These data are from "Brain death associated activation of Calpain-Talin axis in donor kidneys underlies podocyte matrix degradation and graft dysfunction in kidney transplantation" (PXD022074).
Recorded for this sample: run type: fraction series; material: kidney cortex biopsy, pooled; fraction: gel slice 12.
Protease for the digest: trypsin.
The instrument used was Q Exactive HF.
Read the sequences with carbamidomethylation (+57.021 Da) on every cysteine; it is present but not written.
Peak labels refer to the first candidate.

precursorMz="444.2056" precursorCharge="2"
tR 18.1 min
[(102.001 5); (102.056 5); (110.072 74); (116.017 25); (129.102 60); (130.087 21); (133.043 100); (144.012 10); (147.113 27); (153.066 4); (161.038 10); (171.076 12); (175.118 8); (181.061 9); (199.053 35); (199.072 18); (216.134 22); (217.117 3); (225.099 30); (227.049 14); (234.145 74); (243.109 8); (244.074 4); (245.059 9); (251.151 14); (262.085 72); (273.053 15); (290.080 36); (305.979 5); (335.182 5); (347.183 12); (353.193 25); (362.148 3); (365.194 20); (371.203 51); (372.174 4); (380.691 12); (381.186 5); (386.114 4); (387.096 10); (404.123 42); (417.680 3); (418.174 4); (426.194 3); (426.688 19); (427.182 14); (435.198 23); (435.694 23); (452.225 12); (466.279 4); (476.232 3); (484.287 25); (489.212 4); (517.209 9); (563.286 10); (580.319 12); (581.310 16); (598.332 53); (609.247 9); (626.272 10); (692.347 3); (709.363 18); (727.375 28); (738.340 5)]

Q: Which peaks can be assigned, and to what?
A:
mz,ion
102.056,immonium E
110.072,immonium H
129.102,y(1)-18
130.087,y(1)-17
133.043,a(1)
147.113,y(1)
216.134,y(2)-18
217.117,y(2)-17
225.099,HS internal
234.145,y(2)
251.151,LH internal
262.085,a(2)
290.080,b(2)
353.193,y(3)-18
362.148,b(6)-18^2+
365.194,NLH internal
371.203,y(3)
386.114,b(3)-18
387.096,b(3)-17
404.123,b(3)
435.198,precursor-18^2+
435.694,precursor-17^2+
452.225,NLHS internal
466.279,y(4)-18
484.287,y(4)
489.212,a(4)
517.209,b(4)
580.319,y(5)-18
581.310,y(5)-17
598.332,y(5)
709.363,y(6)-18
727.375,y(6)

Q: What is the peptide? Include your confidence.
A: CENLHSK
Reliability: near certain